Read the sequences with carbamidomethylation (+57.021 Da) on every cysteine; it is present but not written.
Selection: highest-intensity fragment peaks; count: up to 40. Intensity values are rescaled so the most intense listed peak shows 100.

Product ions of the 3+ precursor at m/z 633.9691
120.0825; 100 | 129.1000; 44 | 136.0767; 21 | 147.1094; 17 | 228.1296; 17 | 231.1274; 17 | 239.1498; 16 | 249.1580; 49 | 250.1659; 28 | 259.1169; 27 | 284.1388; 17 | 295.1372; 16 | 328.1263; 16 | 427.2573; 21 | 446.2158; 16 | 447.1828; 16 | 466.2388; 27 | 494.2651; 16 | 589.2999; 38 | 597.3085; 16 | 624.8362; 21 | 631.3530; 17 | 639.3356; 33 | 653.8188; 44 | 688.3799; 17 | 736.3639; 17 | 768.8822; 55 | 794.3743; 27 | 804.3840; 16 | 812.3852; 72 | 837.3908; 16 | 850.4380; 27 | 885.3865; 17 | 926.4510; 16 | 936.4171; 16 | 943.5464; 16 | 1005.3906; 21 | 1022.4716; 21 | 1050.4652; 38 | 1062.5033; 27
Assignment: [Acetyl]-SFSTEERGNPNTLSYR
Certainty: 90%
Formula: C80H122N24O30
Calculated mass: 1898.8759 Da
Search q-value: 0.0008
Measured neutral mass: 1898.885 Da
Order not fixed by the main ion series: S1-F2, T4-E5, R7-G8, P10-N11, T12-R16
Matched peaks:
- 120.0825: Imm-F
- 136.0767: Imm-Y
- 447.1828: b4-H2O
- 589.2999: y10++
- 639.3356: y5
- 653.8188: y11++
- 736.3639: y6-NH3
- 768.8822: y13++
- 812.3852: y14++
- 850.4380: y7
- 936.4171: b8
- 1050.4652: b9

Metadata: The specimen is from Cyprinus carpio. Mucus solubilized in urea/thiourea/CHAPS lysis buffer, sonicated; 1D SDS-PAGE, silver staining, in-gel trypsin digestion; nano-LC on a 25 cm PepMap C18 column, TripleTOF 5600+ with IDA library runs and SWATH quantification. Recorded for this sample: material: skin mucus; treatment: Ichthyophthirius multifiliis exposure by cohabitation; time: 9 days post-exposure; group: exposed 9 days. Proteins were digested with trypsin. Instrument | TripleTOF 5600.